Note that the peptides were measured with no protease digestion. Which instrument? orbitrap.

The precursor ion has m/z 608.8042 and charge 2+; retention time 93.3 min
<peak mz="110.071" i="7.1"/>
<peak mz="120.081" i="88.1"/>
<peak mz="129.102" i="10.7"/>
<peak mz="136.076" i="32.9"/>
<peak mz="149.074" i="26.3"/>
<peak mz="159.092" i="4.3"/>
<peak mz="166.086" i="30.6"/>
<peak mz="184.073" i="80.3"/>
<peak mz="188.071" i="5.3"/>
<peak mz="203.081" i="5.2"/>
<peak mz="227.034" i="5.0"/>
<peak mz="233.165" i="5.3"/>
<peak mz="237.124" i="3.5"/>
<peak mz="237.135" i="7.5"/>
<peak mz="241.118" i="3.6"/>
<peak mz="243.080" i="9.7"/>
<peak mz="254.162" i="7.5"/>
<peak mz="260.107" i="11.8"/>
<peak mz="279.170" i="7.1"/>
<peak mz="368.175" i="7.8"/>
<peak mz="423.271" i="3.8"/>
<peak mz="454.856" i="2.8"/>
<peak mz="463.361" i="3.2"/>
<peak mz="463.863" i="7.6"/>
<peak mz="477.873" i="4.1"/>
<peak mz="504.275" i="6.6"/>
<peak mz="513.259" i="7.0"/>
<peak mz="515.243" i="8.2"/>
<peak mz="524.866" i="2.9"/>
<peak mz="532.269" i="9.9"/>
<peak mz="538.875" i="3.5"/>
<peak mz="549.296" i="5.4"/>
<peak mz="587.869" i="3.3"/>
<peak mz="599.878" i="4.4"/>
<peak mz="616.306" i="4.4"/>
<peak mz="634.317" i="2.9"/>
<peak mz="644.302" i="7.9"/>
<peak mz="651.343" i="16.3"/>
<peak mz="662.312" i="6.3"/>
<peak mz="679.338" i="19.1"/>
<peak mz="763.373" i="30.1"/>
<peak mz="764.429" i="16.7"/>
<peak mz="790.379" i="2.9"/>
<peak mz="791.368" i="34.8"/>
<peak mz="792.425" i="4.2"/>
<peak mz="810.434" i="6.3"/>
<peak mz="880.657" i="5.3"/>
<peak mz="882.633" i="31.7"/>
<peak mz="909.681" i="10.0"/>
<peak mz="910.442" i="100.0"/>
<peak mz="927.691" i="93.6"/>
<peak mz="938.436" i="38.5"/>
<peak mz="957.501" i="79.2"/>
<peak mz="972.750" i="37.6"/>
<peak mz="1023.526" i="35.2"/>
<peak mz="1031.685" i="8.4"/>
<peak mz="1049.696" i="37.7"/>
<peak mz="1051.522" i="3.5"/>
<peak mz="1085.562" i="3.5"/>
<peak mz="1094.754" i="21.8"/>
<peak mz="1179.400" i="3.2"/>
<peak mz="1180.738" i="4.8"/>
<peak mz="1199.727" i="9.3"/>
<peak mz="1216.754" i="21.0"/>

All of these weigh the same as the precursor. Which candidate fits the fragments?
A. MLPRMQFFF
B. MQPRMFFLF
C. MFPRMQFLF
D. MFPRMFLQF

The answer is MQPRMFFLF, option B. Looking at matched b and y ions, we get 3 for A, 10 for B, 7 for C and 4 for D.

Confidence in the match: 0.99
Fragment matches:
120.081 → F immonium
166.086 → y1+
243.080 → b2-NH3+
260.107 → b2+
279.170 → y2+
513.259 → b4+
532.269 → PRMF internal
616.306 → a5+
644.302 → b5+
679.338 → PRMFF internal
763.373 → a6+
791.368 → b6+
792.425 → PRMFFL internal
910.442 → a7+
938.436 → b7+
957.501 → y7+
1023.526 → a8+
1051.522 → b8+
1085.562 → y8+